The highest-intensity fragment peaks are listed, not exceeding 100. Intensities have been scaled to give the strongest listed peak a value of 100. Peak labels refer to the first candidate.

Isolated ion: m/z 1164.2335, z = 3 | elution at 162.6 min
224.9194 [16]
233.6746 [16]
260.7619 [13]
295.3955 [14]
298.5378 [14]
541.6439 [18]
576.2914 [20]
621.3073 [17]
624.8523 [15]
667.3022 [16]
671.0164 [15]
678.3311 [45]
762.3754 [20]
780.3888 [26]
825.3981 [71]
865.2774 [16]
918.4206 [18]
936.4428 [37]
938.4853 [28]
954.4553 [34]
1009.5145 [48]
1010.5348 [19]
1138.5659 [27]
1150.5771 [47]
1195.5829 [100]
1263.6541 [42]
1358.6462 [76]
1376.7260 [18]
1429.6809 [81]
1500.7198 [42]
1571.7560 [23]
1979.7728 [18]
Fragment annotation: 621.31 y(6), 667.30 b(6), 678.33 y(7), 762.38 b(7)-H2O, 780.39 b(7), 825.40 y(8), 936.44 y(19)++, 938.49 y(9), 954.46 b(9), 1009.51 y(10), 1138.57 y(11), 1150.58 b(11), 1195.58 y(12), 1263.65 b(12), 1358.65 y(13), 1376.73 b(13), 1429.68 y(14), 1500.72 y(15), 1571.76 y(16)
Leading candidate: LEEAHSLSSPVIIENDANAAAYGEAIFGGGNAFR (confidence 99%)
Formula: C153H232N42O52; Monoisotopic mass: 3489.6801 Da; Error: -0.4 ppm; Bond coverage: 18 of 33; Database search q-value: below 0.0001

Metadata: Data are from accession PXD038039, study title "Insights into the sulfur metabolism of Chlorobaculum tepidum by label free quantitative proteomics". Organism(s): Chlorobaculum tepidum TLS. Conditions of this sample: material: whole cell lysate; time: 20 hours post incubation. Digestion protease: trypsin. Fragmentation by HCD.